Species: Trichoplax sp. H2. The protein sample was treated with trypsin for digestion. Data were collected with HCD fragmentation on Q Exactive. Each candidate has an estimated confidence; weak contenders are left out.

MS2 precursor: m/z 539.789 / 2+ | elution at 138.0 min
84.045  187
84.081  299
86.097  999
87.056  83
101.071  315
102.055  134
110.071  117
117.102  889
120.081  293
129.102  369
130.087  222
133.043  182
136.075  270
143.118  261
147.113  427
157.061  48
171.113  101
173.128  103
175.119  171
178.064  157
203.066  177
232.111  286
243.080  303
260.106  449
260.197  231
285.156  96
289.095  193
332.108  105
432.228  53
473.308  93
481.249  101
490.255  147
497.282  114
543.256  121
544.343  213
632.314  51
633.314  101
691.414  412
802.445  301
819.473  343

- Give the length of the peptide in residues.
  It has 9 residues.

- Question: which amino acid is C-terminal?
  Lysine (K)

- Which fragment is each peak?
  84.045 [immonium Q-NH3], 84.081 [immonium K-NH3], 86.097 [immonium L/I], 87.056 [immonium N], 101.071 [immonium Q], 120.081 [immonium F], 129.102 [y1-H2O], 130.087 [y1-NH3], 133.043 [immonium C(cam)], 147.113 [y1], 232.111 [a2], 260.106 [b2], 260.197 [y2], 285.156 [internal-ANV], 289.095 [internal-C[Carbamidomethyl]Q], 473.308 [y4], 490.255 [y8^2], 544.343 [y5], 691.414 [y6], 802.445 [y7-NH3], 819.473 [y7]

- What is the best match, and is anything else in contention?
  * VC[Carbamidomethyl]QFANVLK (prob. 0.99)

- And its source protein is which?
  Acetyl-coenzyme A synthetase (TRIADDRAFT_27464, B3S2N4, Trichoplax adhaerens), residues 131 to 139.